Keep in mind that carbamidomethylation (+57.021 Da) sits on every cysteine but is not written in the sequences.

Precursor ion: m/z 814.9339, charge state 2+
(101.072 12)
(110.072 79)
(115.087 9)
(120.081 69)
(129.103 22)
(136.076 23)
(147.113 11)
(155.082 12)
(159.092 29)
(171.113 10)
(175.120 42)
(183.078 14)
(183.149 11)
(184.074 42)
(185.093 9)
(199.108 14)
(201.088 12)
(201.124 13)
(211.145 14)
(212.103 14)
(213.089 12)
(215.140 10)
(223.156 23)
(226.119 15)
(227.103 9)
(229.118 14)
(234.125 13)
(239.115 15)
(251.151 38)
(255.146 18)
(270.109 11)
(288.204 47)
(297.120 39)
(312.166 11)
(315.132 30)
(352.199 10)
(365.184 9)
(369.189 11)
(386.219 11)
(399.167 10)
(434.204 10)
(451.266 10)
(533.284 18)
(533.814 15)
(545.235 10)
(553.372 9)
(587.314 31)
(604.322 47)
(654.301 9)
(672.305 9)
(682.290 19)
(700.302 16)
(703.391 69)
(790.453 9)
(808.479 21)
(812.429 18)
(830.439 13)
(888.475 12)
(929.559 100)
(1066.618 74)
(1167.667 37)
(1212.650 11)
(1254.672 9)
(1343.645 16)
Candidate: EANFTHLLVAFGGPR, 99%
Mods: none
Molecular formula: C75H113N21O20
Backbone bonds with an ion: 10 of 14
Protein: Deoxyribose-phosphate aldolase 2 (NCU00597, Q7SI54)
Species: Neurospora crassa
Matched peaks:
110.072 imm. H
120.081 imm. F
155.082 internal GP
171.113 internal VA
175.120 y1
183.078 b2-H2O
201.088 b2
212.103 internal GGP
223.156 internal HL-CO
239.115 internal TH
251.151 internal HL
255.146 y2-NH3
297.120 b3-H2O
312.166 y3-NH3
315.132 b3
352.199 y7^2
369.189 y4-NH3
386.219 y4
434.204 internal ANFT
533.284 y5
533.814 y10^2
545.235 b5-H2O
604.322 y6
682.290 b6-H2O
700.302 b6
703.391 y7
929.559 y9
1066.618 y10
1167.667 y11

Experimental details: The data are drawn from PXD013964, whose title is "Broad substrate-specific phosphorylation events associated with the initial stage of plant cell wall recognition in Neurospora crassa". This one is from Neurospora crassa. Sample conditions: strain: FGSC 2489; genotype: wild type; medium: Vogel's salts, pre-grown on 2% sucrose; treatment: D-xylose; dose: 2 mM; time: 2 minute. Digest: trypsin. The spectra were recorded on Q Exactive.